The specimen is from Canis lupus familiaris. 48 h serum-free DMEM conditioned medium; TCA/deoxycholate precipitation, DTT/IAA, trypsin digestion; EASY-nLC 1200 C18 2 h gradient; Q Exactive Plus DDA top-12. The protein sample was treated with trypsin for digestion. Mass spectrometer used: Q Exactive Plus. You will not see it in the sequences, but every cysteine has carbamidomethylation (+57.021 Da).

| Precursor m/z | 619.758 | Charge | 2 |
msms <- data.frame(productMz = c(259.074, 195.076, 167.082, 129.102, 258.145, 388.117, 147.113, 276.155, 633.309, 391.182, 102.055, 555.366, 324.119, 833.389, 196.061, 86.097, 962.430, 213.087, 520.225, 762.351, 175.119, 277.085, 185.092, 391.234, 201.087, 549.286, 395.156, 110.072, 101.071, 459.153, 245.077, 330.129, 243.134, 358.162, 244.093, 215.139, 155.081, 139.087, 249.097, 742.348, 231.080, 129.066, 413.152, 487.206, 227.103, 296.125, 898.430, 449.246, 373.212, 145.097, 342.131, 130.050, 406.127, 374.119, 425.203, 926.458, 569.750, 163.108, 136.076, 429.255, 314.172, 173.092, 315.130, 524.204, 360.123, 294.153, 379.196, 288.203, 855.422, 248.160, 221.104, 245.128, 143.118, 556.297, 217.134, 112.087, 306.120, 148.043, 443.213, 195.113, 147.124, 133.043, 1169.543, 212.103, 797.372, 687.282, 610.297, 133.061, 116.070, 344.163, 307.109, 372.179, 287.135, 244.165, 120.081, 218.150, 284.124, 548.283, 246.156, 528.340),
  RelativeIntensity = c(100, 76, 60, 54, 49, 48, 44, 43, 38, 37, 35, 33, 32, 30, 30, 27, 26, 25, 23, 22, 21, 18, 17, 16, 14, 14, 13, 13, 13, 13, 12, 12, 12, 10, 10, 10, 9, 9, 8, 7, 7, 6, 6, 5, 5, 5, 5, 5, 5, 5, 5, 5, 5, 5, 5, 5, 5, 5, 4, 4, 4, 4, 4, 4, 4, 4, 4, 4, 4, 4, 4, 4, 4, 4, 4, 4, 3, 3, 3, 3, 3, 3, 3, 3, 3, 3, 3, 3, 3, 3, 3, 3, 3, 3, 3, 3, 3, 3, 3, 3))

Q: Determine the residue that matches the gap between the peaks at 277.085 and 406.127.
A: The residue mass of glutamate (E) is 129.043, which matches the gap of 129.042.

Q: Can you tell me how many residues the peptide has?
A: 10 residues long.

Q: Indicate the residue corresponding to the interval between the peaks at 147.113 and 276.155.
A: Gap 129.042: glutamate (E), residue mass 129.043.

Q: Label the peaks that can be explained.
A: 147.113 = y1, 276.155 = y2, 391.182 = y3, 520.225 = y4, 633.309 = y5, 762.351 = y6, 833.389 = y7, 962.430 = y8, 277.085 = b2, 406.127 = b3, 129.102 = y1-H2O, 258.145 = y2-H2O, 213.087 = b2-CH4SO, 259.074 = b2-H2O, 342.131 = b3-CH4SO, 388.117 = b3-H2O, 459.153 = b4-H2O, 102.055 = a1, 173.092 = int EA-CO, 201.087 = int EA, 215.139 = int EL-CO, 243.134 = int EL, 245.077 = int ED, 314.172 = int AEL, 330.129 = int EAE, 358.162 = int LED, 372.179 = int ELE, 374.119 = int EDE, 443.213 = int EAEL, 487.206 = int ELED, 86.097 = L/I immonium

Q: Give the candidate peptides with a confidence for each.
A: EM[+15.9949]EAELEDEK
How sure: 99%